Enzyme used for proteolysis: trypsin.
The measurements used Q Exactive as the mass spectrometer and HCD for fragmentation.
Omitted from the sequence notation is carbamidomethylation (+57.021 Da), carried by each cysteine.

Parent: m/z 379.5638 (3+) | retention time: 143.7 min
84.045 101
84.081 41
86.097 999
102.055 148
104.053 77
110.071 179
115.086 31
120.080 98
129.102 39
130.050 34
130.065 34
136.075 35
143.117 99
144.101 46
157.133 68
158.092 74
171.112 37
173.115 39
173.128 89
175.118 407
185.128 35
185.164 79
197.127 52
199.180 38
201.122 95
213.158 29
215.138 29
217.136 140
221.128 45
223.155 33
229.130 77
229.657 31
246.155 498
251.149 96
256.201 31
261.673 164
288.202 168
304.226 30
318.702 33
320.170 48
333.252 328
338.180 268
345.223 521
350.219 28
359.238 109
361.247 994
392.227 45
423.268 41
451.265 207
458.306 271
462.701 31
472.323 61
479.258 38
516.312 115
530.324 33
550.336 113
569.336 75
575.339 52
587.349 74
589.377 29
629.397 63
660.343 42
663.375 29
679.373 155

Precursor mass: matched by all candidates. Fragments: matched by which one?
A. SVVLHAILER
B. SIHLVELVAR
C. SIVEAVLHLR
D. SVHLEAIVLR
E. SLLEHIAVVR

Answer: B
The number of matched b and y ions is 2 for A, 12 for B, 3 for C, 2 for D and 2 for E.

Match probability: 0.99
Fragment annotation:
175.118 → y1
246.155 → y2
345.223 → y3
173.115 → y3²⁺
458.306 → y4
229.657 → y4²⁺
587.349 → y5
201.122 → b2
338.180 → b3
451.265 → b4
550.336 → b5
679.373 → b6
158.092 → y1-NH3
229.130 → y2-NH3
569.336 → y5-H2O
320.170 → b3-H2O
173.128 → a2
423.268 → a4
143.117 → int VA-CO
171.112 → int VA
185.164 → int LV-CO
213.158 → int LV
223.155 → int IH-CO
251.149 → int IH
350.219 → int HLV
479.258 → int HLVE
84.045 → imm E-H2O
86.097 → imm L/I
102.055 → imm E
110.071 → imm H